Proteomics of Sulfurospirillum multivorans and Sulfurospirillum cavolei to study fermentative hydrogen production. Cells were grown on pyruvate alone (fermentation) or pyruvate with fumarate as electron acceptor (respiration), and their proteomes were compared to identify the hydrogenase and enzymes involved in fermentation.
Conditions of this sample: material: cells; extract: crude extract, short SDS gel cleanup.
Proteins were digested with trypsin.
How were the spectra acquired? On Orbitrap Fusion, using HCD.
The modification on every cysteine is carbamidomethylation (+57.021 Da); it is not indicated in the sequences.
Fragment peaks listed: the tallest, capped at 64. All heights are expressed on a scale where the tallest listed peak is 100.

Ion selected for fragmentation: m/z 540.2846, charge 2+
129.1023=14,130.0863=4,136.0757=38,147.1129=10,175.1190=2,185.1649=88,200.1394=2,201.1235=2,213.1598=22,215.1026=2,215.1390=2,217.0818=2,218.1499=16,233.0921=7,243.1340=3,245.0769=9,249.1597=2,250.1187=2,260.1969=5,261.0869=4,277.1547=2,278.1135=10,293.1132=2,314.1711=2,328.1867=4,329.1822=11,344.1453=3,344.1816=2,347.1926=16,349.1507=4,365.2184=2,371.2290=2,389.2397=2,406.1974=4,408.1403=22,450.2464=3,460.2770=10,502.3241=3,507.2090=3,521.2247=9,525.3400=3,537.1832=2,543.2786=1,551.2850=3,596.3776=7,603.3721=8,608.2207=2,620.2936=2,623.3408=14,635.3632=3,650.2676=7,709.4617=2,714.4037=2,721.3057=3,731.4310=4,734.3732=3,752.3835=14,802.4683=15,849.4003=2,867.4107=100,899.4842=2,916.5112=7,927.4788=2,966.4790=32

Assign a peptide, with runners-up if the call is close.
IVDEYIEAK
Confidence in the match: 0.99

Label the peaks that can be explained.
y1-H2O at 129.1023, y1-NH3 at 130.0863, imm. Y at 136.0757, y1 at 147.1129, a2 at 185.1649, y2-H2O at 200.1394, y2-NH3 at 201.1235, b2 at 213.1598, internal VD at 215.1026, internal IE-CO at 215.1390, internal DE-CO at 217.0818, y2 at 218.1499, internal IE at 243.1340, internal DE at 245.0769, internal YI-CO at 249.1597, internal YI at 277.1547, internal EY at 293.1132, internal IEA at 314.1711, b3 at 328.1867, y3-H2O at 329.1822, internal VDE at 344.1453, y3 at 347.1926, internal EYI at 406.1974, internal DEY at 408.1403, y4 at 460.2770, internal VDEY at 507.2090, internal DEYI at 521.2247, b5 at 620.2936, y5 at 623.3408, y6-H2O at 734.3732, y6 at 752.3835, y7-H2O at 849.4003, y7 at 867.4107, y8 at 966.4790
Likely also present: KPVTVAINNQGEFAK (3+), giving y3 at 365.2184, b5 at 525.3400, y5 at 551.2850, b6 at 596.3776, b7 at 709.4617